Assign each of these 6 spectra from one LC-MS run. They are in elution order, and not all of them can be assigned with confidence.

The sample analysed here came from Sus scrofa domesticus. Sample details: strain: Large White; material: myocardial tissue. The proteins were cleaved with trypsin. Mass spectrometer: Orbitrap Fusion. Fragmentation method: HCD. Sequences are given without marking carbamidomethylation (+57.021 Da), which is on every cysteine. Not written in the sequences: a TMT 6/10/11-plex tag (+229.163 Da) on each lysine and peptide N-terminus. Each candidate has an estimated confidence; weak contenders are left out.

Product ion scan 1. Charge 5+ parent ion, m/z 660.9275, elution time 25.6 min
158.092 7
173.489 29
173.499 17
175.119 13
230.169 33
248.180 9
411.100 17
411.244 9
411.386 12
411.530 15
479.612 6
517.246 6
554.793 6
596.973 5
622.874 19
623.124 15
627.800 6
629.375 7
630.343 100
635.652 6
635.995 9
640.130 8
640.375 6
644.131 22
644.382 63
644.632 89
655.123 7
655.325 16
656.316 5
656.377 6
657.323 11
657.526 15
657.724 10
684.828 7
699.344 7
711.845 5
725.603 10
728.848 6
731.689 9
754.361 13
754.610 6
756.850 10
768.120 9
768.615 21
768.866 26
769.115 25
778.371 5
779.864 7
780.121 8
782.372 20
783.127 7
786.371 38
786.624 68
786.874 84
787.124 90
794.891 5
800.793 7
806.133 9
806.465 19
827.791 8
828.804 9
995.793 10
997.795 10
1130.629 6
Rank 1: no reliable match

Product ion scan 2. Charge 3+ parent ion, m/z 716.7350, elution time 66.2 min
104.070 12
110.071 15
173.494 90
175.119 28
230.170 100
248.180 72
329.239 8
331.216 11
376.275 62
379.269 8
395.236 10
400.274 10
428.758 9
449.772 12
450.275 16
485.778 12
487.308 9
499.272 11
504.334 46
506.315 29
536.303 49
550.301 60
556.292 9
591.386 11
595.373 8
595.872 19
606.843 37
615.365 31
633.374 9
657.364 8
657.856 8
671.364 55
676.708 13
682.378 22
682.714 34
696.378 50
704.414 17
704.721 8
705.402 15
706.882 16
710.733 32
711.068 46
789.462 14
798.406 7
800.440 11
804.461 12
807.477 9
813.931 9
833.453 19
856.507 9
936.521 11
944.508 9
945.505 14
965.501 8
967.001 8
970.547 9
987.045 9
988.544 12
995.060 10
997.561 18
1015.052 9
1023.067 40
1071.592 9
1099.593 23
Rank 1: none found

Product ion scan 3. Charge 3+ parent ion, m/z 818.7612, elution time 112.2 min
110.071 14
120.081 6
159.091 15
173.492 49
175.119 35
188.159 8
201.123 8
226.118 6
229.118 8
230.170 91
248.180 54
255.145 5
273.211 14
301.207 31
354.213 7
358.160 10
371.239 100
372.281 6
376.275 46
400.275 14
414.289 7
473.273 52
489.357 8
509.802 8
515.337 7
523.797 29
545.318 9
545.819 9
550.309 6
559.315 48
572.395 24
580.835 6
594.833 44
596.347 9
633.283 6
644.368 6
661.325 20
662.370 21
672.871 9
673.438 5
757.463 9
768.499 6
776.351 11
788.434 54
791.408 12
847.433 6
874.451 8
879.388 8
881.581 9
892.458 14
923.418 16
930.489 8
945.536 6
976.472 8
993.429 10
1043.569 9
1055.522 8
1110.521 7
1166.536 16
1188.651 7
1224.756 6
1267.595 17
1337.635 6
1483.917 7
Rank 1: no confident match
Seems to contain ions of: AVFDETYPDPVR (2+, m/z 819.43): y(1) (175.12); y(3) (371.24); b(2) (400.28); b(4) (662.37); b(5) (791.41); y(7) (847.43); b(6) (892.46); y(8) (976.47); b(7) (1055.52); y(11) (1337.64)

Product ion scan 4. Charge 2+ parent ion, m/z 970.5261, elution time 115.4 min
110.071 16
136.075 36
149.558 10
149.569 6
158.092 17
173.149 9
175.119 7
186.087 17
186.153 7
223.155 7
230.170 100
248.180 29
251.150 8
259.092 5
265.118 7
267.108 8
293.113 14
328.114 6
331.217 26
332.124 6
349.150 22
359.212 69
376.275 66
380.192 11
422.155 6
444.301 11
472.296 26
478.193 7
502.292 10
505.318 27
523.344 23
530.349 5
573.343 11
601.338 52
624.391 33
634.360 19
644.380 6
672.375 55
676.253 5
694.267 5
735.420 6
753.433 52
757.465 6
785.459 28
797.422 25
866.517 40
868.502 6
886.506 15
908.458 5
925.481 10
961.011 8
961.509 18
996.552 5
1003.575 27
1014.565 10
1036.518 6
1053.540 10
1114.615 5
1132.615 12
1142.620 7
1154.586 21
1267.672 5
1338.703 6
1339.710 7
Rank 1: not identified
Seems to contain ions of: EIEALTQQYEEK (2+, m/z 970.02): y(1) (376.28); b(2) (472.30); y(2) (505.32); b(3) (601.34); y(3) (634.36); b(4) (672.38); b(5) (785.46); y(4) (797.42); b(6) (886.51); y(5) (925.48); b(7) (1014.57); y(6) (1053.54); b(8) (1142.62); y(7) (1154.59); y(8) (1267.67); y(9) (1338.70)

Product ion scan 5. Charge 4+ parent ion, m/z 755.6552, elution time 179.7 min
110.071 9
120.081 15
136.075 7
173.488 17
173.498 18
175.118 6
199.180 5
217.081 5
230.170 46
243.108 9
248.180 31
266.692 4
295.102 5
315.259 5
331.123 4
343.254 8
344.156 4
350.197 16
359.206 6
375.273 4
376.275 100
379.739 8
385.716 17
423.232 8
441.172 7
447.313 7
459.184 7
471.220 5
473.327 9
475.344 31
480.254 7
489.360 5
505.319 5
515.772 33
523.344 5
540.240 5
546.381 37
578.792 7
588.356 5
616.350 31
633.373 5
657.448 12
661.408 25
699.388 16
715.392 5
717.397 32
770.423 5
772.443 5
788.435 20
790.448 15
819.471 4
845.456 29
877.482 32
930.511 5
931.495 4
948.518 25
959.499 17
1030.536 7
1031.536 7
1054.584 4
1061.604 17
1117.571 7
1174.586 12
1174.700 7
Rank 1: none found

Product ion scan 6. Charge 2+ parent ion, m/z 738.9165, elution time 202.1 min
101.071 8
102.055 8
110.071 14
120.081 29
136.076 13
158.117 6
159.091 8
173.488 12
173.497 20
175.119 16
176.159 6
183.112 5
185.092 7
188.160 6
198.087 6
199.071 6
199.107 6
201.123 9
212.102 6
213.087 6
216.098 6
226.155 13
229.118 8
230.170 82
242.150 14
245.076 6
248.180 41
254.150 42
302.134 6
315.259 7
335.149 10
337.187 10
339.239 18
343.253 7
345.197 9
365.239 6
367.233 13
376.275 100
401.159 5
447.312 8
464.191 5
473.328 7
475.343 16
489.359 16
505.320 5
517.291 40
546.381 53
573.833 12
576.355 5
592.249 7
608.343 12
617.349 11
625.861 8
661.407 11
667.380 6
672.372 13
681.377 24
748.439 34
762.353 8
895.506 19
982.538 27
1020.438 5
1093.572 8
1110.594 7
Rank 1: HGGTFSDLGK
Assignment confidence: likely
Runners-up: HGGTFSDGLK (long shot)
The peaks leave doubt about the order of one residue pair.
Fragment ions, assuming the first: imm. H (110.07); imm. F (120.08); internal-GGT-H2O (198.09); internal-GGT (216.10); whole tag (230.17); y(1) (376.28); y(3) (546.38); y(4) (661.41); y(5) (748.44); y(6) (895.51); y(9)-NH3 (1093.57); y(9) (1110.59)